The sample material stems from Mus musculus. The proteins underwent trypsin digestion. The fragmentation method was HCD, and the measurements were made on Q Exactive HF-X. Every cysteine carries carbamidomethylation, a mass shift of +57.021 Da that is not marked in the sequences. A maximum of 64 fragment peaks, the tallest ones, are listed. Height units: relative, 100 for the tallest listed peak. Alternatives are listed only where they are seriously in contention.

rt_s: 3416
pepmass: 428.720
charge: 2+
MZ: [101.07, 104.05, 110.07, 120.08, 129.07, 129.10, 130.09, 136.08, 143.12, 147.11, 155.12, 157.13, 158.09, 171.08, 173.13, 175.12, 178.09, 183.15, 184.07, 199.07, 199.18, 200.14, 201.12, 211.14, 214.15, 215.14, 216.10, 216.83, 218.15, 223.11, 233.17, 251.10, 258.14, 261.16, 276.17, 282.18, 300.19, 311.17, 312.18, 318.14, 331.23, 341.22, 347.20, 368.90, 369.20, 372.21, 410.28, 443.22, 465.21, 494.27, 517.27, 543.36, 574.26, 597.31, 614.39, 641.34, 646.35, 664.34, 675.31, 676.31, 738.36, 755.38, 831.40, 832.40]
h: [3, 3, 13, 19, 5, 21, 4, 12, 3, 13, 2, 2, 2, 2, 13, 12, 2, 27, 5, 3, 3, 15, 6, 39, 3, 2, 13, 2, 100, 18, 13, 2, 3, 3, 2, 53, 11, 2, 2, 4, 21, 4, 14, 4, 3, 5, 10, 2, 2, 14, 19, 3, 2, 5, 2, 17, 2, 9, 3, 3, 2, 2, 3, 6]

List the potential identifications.
* TNFFATR	confident, 99%

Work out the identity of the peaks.
175.12 → y1
276.17 → y2
347.20 → y3
494.27 → y4
641.34 → y5
755.38 → y6
216.10 → b2
158.09 → y1-NH3
738.36 → y6-NH3
199.07 → b2-NH3
120.08 → imm(F)
Likely also present: SYTVGVTMMHR/3 at m/z 427.87, with b2 251.10, y2 312.18, y3 443.22, y4 574.26, y5 675.31, y7 831.40